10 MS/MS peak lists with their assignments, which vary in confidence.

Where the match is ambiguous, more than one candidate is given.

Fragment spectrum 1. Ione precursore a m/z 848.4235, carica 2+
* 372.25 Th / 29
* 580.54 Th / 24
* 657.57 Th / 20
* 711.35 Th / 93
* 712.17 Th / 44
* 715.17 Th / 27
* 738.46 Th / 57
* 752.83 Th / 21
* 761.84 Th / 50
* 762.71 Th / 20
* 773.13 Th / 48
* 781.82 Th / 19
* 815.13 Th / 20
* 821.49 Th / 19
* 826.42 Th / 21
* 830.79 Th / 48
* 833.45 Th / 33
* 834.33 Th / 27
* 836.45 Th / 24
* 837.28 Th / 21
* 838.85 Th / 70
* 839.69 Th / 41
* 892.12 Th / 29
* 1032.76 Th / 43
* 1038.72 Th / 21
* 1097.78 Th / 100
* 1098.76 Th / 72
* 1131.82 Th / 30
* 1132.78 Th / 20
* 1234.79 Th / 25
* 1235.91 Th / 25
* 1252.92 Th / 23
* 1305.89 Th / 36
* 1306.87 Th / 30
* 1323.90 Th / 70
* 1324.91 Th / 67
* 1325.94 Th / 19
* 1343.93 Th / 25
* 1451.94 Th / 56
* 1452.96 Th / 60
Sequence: SAYLEVDEMTLAQPK via the M+1 peak (0.60)
Precursor neutral mass: 1694.832 Da (M+1 peak)
Peaks accounted for: y3 372.25 | y6 657.57 | parent-H2O++ 838.85 | y9 1032.76 | b9 1038.72 | y10 1131.82 | y10 13C 1132.78 | b11-H2O 1234.79 | b11 1252.92 | b12-H2O 1305.89 | b12-H2O 13C 1306.87 | b12 1323.90 | b12 13C 1324.91 | b13 1451.94 | b13 13C 1452.96

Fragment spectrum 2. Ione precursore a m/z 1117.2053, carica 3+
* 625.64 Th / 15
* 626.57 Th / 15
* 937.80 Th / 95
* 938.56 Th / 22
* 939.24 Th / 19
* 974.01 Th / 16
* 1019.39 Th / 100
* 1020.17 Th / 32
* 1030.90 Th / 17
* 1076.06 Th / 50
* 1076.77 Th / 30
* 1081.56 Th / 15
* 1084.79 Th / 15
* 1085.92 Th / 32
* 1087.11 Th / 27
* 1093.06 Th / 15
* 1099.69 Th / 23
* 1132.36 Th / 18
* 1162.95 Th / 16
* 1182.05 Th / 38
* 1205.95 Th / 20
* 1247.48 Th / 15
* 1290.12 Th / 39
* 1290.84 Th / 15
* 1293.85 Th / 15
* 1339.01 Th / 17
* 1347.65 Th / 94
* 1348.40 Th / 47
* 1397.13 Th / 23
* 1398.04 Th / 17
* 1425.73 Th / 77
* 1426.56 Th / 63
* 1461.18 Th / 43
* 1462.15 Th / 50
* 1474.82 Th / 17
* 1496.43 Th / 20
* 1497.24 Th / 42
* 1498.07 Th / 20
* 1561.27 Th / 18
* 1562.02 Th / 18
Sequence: NLEAAGVDSEVIIYPNN(deam)GHAFMNSSDEAVKR via the M+1 peak (0.60); alternatively NLEAAGVDSEVIIYPNNGHAFMN(deam)SSDEAVKR via the M+1 peak (0.15); alternatively NLEAAGVDSEVIIYPN(deam)NGHAFMNSSDEAVKR via the M+1 peak (0.10)
Precursor neutral mass: 3348.594 Da (M+1 peak)
Peaks accounted for for the leading candidate: y17+++ 625.64 | y17++ 937.80 | y18++ 1019.39 | y19++ 1076.06 | y20++ 1132.36 | y21++ 1182.05 | y23++ 1290.12 | y24++ 1347.65 | y25++ 1397.13 | y26++ 1425.73 | y27++ 1461.18 | b14 1474.82 | y29++ 1561.27

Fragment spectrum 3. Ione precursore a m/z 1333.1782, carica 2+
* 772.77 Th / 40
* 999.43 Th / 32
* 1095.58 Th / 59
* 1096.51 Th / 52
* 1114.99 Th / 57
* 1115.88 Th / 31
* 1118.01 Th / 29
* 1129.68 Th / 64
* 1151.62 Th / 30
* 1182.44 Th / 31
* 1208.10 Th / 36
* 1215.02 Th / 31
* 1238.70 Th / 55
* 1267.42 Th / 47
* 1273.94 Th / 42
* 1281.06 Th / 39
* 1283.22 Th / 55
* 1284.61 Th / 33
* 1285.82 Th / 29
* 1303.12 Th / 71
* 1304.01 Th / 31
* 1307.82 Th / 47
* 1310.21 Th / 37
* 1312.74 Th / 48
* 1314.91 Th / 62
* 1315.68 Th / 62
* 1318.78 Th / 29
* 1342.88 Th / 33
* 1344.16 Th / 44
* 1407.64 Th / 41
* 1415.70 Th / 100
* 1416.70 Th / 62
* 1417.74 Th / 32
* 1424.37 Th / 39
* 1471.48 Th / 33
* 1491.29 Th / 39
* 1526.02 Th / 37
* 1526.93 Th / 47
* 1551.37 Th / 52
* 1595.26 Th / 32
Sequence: unassigned
Precursor neutral mass: 2664.342 Da

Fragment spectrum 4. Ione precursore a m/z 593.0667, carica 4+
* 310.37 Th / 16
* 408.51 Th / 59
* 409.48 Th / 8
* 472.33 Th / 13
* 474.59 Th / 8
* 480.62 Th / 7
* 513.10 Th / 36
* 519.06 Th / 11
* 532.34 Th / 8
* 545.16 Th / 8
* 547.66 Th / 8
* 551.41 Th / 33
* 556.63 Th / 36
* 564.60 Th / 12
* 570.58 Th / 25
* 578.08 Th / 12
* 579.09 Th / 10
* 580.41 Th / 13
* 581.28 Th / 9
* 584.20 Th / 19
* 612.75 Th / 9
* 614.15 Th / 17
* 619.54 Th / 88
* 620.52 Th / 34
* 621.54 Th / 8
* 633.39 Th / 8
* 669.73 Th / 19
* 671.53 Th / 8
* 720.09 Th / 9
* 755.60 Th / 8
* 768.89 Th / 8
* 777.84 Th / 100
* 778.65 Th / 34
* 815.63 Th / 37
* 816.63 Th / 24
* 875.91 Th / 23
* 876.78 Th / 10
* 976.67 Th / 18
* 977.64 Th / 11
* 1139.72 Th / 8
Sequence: RWADILKPGSVNTDPVFPNNK via the M+1 peak (0.90); alternatively RWADILKPGSVN(deam)TDPVFPNNK (0.10)
Calculated mass: 2367.2335 Da
Explained intensity: 67%
Precursor neutral mass: 2368.238 Da (M+1 peak)
Peaks accounted for for the leading candidate: y5++ 310.37 | y7++ 408.51 | y4 472.33 | b13+++ 480.62 | b14+++ 519.06 | b15-H2O+++ 545.16 | b15+++ 551.41 | y10-H2O++ 564.60 | b16+++ 584.20 | b11++ 612.75 | y11-H2O++ or y17+++ 614.15 | y5 619.54 | y5 13C 620.52 | b17+++ 633.39 | b12++ 669.73 | b13++ 720.09 | b6 755.60 | b14++ 777.84 | y7 815.63 | y7 13C 816.63 | b16++ 875.91

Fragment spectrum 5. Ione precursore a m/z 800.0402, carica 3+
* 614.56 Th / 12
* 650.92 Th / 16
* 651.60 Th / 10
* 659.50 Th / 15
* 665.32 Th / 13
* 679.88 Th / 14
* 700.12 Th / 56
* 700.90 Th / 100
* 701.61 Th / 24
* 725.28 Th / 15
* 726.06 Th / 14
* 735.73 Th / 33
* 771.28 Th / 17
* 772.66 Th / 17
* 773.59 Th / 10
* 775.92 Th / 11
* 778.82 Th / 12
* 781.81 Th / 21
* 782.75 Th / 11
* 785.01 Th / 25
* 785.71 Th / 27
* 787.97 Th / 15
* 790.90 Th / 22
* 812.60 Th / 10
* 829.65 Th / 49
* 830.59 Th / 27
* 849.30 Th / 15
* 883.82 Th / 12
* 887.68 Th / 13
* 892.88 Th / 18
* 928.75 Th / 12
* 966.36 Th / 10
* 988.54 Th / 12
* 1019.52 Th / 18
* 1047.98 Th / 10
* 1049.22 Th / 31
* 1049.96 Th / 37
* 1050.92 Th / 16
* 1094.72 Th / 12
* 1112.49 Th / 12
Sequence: EATHGEGVDVVLDM(ox)VGASYFER via the M+1 peak (0.80)
Precursor neutral mass: 2397.099 Da (M+1 peak)
Peaks accounted for: y4 614.56 | y5 701.61 | b14++ 735.73 | y6 772.66 | y6 13C 773.59 | b15++ 785.01 | y7-NH3 812.60 | y7 829.65 | y7 13C 830.59 | b17++ 849.30 | b18-H2O++ 883.82 | b18++ 892.88 | y8 928.75 | b11 1094.72 | b21++ 1112.49

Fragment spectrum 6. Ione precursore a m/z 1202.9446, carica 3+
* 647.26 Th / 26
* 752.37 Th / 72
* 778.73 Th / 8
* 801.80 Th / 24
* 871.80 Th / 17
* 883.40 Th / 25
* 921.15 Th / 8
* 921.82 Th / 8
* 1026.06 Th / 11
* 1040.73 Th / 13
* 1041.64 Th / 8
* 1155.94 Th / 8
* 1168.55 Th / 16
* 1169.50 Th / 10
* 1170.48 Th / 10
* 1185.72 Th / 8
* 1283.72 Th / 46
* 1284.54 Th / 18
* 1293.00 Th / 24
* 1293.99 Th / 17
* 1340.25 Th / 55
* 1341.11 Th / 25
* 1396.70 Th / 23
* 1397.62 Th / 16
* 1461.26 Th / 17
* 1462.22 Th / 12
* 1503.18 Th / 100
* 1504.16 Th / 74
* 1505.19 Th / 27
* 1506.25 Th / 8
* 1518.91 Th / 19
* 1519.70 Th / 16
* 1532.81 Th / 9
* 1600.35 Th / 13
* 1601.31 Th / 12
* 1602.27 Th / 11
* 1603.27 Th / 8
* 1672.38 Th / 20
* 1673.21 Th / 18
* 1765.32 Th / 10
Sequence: VYGSYDELLDDDAVDAVYVPLPTGLHLEWVLK via the M+2 peak (0.90)
Calculated mass: 3603.8025 Da
Explained intensity: 58%
Precursor neutral mass: 3605.812 Da (M+2 peak)
Peaks accounted for: y11++ 647.26 | y13++ 752.37 | b14++ 778.73 | y14++ 801.80 | b16++ 871.80 | y15++ 883.40 | b17++ 921.15 | y18++ 1026.06 | b9 1040.73 | b9 13C 1041.64 | b10 1155.94 | y21++ 1168.55 | y11 1293.00 | y11 13C 1293.99 | y25++ 1396.70 | y26++ 1461.26 | y13 1503.18 | y13 13C 1504.16 | y15 1765.32

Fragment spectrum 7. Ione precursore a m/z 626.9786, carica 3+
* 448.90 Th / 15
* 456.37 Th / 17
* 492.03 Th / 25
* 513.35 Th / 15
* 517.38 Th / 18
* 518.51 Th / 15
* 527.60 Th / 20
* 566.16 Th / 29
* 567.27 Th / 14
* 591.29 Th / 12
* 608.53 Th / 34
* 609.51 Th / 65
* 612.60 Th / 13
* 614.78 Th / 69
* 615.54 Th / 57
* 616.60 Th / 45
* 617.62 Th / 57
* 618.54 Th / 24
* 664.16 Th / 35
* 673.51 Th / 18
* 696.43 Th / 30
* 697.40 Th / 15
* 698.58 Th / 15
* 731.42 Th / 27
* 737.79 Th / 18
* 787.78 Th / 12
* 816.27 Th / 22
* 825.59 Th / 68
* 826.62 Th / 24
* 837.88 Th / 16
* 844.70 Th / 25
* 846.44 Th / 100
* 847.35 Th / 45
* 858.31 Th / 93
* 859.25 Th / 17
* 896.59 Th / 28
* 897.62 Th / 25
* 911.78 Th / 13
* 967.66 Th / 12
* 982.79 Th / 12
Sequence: DLNGLLADVAAEEDFTGK via the M+1 peak (0.90)
Calculated mass: 1876.9054 Da
Explained intensity: 30%
Precursor neutral mass: 1877.914 Da (M+1 peak)
Peaks accounted for: y8++ 448.90 | b9++ 456.37 | b10++ 492.03 | b5 513.35 | b11++ 527.60 | b6-H2O 608.53 | b6-NH3 609.51 | y6 696.43 | b15++ 787.78 | y7 or y16++ 825.59 | y8 896.59 | b9 911.78 | y9 967.66 | b10 982.79

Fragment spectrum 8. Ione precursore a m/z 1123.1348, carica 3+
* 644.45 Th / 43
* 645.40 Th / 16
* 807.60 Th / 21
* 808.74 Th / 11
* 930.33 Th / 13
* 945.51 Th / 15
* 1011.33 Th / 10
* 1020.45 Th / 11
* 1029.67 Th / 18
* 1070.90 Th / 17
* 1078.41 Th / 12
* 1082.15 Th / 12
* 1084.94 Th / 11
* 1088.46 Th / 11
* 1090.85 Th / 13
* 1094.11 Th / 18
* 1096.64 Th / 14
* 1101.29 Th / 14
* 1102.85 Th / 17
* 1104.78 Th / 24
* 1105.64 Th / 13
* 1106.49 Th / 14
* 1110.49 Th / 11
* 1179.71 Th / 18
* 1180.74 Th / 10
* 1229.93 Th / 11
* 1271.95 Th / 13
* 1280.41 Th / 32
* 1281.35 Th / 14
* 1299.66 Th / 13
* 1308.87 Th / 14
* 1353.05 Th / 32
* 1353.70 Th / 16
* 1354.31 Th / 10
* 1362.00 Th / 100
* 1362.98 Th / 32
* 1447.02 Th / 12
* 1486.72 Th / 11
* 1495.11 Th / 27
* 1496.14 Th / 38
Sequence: AAAHDLAEEGPEEEDYGSWEDEQYPAVDDK via the M+2 peak (0.35); alternatively AAAHDLAEEGPEEEDYGSWEDEQ(deam)YPAVDDK via the M+1 peak (0.25)
Precursor neutral mass: 3366.383 Da (M+2 peak)
Peaks accounted for for the leading candidate: y6 644.45 | y6 13C 645.40 | y7 807.60 | y7 13C 808.74 | b19++ 1029.67 | b20++ 1094.11 | y10 1179.71 | y10 13C 1180.74 | y21++ 1229.93 | b23++ 1280.41 | y11 1308.87 | b24++ 1362.00 | b27++ or y12 1495.11

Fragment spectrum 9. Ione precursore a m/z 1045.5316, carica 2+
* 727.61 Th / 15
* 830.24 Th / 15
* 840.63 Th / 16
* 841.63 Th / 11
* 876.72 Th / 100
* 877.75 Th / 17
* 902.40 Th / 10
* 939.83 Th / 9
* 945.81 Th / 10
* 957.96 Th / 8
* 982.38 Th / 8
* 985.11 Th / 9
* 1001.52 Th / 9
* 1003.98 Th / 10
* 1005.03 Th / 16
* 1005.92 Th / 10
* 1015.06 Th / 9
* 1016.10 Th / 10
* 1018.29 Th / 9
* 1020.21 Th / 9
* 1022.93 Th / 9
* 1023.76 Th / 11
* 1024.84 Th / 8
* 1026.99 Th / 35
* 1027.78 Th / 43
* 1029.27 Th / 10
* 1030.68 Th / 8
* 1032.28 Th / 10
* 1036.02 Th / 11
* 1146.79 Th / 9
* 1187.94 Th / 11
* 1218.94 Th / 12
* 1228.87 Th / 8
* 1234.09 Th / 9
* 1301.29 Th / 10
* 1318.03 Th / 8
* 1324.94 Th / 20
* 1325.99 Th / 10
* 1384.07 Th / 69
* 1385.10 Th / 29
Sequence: SSLGSVDQQFTVIHSENLK via the M+1 peak (0.80)
Precursor neutral mass: 2089.049 Da (M+1 peak)
Peaks accounted for: y6 727.61 | y7 840.63 | y7 13C 841.63 | y8 939.83 | y10 1187.94

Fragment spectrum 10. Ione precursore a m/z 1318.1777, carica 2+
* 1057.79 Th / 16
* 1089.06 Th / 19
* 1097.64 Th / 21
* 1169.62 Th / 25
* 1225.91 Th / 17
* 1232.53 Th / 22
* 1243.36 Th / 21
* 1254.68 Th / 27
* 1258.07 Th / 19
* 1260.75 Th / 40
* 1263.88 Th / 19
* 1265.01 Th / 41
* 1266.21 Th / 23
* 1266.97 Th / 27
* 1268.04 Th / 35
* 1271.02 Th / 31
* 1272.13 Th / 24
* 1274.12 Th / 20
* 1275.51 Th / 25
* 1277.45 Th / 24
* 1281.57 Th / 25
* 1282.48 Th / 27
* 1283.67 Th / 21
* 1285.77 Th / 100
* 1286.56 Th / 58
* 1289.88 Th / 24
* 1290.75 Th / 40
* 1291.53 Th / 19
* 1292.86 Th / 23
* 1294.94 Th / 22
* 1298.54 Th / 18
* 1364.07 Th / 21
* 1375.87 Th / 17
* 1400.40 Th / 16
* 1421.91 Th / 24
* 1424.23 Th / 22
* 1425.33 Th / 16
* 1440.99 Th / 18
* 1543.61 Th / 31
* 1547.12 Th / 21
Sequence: TTETELGKEM(ox)TNLLTFQSGYLIK via the M+2 peak (0.55)
Precursor neutral mass: 2634.341 Da (M+2 peak)
Peaks accounted for: y10 1169.62

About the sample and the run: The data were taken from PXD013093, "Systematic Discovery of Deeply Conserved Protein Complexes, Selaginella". Biological source: Selaginella moellendorffii. Proteins were proteolysed with trypsin. The experiment used Orbitrap Fusion Lumos as its mass spectrometer. Low-resolution MS/MS; allow 0.5 m/z on fragment masses.